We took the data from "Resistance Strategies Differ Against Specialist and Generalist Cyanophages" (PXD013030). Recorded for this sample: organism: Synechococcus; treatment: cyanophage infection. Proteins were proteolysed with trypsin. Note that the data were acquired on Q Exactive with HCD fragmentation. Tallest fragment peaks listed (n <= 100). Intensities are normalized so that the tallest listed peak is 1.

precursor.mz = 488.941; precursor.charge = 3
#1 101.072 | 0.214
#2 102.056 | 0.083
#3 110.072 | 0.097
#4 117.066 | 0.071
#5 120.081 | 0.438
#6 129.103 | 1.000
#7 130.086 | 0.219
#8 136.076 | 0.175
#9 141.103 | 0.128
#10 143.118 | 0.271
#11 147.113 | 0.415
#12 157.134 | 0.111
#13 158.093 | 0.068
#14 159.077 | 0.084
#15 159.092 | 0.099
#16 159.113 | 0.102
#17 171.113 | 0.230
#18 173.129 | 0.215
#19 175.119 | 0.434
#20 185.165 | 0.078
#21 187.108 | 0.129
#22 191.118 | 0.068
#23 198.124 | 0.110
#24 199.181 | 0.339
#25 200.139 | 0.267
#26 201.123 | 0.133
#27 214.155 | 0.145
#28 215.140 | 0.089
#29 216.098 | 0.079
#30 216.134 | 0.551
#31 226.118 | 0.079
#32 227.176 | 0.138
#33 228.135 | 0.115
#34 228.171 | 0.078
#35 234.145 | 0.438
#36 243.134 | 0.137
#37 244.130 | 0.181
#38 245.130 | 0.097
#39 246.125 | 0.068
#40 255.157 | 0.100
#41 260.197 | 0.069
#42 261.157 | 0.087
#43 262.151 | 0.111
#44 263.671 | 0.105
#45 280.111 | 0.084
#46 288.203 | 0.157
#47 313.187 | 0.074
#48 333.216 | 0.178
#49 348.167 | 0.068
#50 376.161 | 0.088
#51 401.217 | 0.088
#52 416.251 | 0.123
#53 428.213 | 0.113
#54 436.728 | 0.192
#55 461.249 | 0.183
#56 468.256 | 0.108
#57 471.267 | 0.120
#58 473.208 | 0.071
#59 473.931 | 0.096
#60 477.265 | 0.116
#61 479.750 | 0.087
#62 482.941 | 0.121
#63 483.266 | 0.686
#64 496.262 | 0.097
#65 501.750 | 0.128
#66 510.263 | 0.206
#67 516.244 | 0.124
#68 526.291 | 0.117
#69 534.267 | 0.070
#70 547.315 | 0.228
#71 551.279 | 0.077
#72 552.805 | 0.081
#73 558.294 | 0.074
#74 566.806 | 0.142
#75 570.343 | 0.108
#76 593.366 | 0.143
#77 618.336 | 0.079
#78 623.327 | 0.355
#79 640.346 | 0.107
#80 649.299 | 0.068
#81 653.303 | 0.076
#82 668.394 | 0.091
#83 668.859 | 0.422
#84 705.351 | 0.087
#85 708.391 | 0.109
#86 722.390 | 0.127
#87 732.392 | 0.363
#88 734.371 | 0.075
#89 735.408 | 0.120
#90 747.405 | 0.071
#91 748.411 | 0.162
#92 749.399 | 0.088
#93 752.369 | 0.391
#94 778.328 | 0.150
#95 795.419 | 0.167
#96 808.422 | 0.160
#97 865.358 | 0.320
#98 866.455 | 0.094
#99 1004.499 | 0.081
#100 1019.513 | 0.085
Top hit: KGIDK[Carbamidomethyl]ASDFLVSK - 80%
Observed mass: 1463.801 Da
Ion assignments:
- 120.08: Imm-F
- 129.10: y_1-H2O
- 130.09: y_1-NH3
- 141.10: b_3-H2O++
- 147.11: y_1
- 215.14: y_4-NH3++
- 216.13: y_2-H2O
- 234.15: y_2
- 333.22: y_3
- 428.21: b_8-NH3++
- 436.73: b_8++
- 482.94: precursor-H2O+++
- 483.27: precursor-NH3+++
- 501.75: b_9-NH3++
- 510.26: b_9++
- 526.29: y_9++
- 558.29: b_10-NH3++
- 566.81: b_10++
- 593.37: y_5
- 640.35: y_11++
- 668.86: y_12++
- 708.39: y_6
- 795.42: y_7
- 866.46: y_8
- 1019.51: b_9